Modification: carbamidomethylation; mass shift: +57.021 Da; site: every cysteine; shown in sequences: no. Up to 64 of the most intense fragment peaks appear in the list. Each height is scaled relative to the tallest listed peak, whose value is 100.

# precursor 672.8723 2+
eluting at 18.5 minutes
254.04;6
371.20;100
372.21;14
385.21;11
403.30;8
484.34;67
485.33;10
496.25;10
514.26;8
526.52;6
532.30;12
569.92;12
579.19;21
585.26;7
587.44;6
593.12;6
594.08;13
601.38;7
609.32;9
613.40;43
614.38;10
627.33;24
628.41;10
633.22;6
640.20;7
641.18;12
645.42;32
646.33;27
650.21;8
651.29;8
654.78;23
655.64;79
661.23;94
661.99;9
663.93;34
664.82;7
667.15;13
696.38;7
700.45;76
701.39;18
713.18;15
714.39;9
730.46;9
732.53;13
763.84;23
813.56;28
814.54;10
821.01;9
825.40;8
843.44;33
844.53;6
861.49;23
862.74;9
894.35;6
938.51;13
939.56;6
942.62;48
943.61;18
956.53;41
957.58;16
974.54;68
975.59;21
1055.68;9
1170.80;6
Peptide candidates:
#1 EIKIEISELN[Deamidated]R (95%)
Molecular formula: C58H101N15O21
Theoretical neutral mass: 1343.7296 Da
Matched intensity: 43%
Bonds covered: 7 of 10
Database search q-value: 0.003
Taxon: Homo sapiens
Precursor neutral mass: 1343.730 Da
Residues whose order the peaks leave open: E1-K3, I6-S7
Peak assignments:
371.20	b3
372.21	b3 isotope
385.21	y3-H2O
403.30	y3
484.34	b4
485.33	b4 isotope
514.26	y4-H2O
532.30	y4
601.38	y5-H2O
613.40	b5
614.38	b5 isotope
663.93	precursor-H2O++
732.53	y6
813.56	b7
814.54	b7 isotope
861.49	y7
942.62	b8
943.61	b8 isotope
974.54	y8
975.59	y8 isotope
1055.68	b9
1170.80	b10

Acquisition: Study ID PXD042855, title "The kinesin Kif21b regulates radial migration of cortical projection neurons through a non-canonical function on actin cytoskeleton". Derived from Mus musculus. Experimental condition: material: brain cortex; time: embryonic day 18. Enzymatic digestion was performed using trypsin. Instrument = Orbitrap Exploris 480; fragmentation = CID. Fragment masses are of low resolution, good to about 0.5 m/z.